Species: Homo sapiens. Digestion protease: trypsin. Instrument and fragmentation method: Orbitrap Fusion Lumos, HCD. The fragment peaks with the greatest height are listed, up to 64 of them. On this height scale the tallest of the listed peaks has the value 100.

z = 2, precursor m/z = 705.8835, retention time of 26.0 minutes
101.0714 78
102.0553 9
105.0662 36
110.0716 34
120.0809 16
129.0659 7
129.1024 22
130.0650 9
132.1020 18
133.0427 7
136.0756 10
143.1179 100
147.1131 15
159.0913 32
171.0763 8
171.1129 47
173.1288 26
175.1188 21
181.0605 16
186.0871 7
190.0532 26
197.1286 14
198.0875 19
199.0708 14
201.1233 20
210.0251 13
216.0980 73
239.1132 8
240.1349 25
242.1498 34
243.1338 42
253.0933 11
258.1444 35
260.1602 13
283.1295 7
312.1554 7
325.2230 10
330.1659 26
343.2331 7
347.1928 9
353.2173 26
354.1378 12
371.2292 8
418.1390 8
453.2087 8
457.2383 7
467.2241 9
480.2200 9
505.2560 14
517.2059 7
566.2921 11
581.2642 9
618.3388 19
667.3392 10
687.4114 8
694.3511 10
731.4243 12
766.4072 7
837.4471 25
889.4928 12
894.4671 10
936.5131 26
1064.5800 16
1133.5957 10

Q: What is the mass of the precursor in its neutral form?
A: Multiplying (m/z − 1.00728) by 2 gives a neutral mass of 1409.752 Da.

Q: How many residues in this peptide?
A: Residues: 13.

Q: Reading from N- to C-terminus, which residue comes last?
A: The residue is leucine or isoleucine (L/I).

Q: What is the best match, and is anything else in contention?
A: GLSILTHDVQSQL
Estimated confidence: confident
Also possible: none in contention

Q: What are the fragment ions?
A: 101.0714: imm(Q), 110.0716: imm(H), 132.1020: y1, 143.1179: a2, 171.1129: b2, 240.1349: b3-H2O, 242.1498: y2-H2O, 243.1338: y2-NH3, 258.1444: b3, 260.1602: y2, 330.1659: y3-NH3, 343.2331: a4, 347.1928: y3, 353.2173: b4-H2O, 371.2292: b4, 453.2087: int(THDV), 457.2383: y4-H2O, 467.2241: int(LTHD), 480.2200: int(HDVQ), 837.4471: b8, 936.5131: b9, 1064.5800: b10, 1133.5957: b11-H2O

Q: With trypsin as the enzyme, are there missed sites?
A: Zero.